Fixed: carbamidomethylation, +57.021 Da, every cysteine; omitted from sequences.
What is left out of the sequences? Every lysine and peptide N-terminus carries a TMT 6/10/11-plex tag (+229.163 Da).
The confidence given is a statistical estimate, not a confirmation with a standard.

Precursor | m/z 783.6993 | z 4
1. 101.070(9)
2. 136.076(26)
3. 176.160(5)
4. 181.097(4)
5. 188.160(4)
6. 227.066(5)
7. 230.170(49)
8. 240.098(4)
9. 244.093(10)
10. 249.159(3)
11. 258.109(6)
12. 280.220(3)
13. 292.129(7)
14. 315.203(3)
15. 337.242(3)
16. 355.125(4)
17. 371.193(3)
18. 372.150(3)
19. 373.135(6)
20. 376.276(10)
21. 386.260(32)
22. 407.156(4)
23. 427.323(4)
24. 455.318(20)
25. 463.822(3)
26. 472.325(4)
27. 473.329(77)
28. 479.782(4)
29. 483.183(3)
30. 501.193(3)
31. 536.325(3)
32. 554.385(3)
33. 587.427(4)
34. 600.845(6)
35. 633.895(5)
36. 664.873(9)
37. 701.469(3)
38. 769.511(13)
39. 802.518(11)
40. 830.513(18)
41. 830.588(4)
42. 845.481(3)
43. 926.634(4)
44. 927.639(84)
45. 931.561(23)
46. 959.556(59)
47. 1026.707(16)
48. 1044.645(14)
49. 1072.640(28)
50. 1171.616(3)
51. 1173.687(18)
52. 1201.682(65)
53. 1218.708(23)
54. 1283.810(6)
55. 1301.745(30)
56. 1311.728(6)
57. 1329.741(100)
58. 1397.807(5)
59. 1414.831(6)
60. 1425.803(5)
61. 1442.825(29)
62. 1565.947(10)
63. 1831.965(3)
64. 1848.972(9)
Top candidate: KNEELEQLYQDQEVPKPK (high)
Elemental formula: C129[13C]16H235N29[15N]4O42; Monoisotopic mass: 3130.7686 Da; Matched intensity: 83%; Bonds covered: 14 of 17; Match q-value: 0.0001; Protein match: Pyridoxine-5'-phosphate oxidase (PNPO, Q9NVS9); Protein positions: 187-204; Observed mass: 3130.768 Da; Order not fixed by the main ion series: Y9-D11, Q12-E13
Explained peaks:
y1: 376.28
y2: 473.33
y3: 830.59
y4: 927.64
y5: 1026.71
y7: 1283.81
y10^2+: 845.48
b1: 587.43
b2: 701.47
b3: 830.51
b4: 959.56
b5: 1072.64
b6: 1201.68
b7: 1329.74
b8: 1442.83
b11: 1848.97
y2-H2O: 455.32
y7-NH3^2+: 633.90
b7-H2O: 1311.73
b8-NH3: 1425.80
a3: 802.52
a4: 931.56
a5: 1044.65
a6: 1173.69
a7: 1301.75
a8: 1414.83
int. EQ-H2O: 240.10
int. NE: 244.09
int. EQ: 258.11
int. YQ: 292.13
int. NEE-H2O: 355.13
int. LEQ: 371.19
int. QDQ: 372.15
int. NEE: 373.14
int. YQD: 407.16
int. QDQE: 501.19
int. VPK: 554.39
Q immonium: 101.07
Y immonium: 136.08
tag ion: 230.17

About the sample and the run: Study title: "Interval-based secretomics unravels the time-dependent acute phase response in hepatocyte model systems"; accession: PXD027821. Origin (species): Homo sapiens. Secretomes dried, processed by SP3, digested with trypsin/LysC, TMT-labelled, pooled, high-pH reversed-phase fractionated into 8 fractions; nanoLC C18 50 cm, DDA on Q Exactive Plus or Orbitrap Fusion Lumos. Sample details: material: secretome (cell culture supernatant). The digestion used trypsin.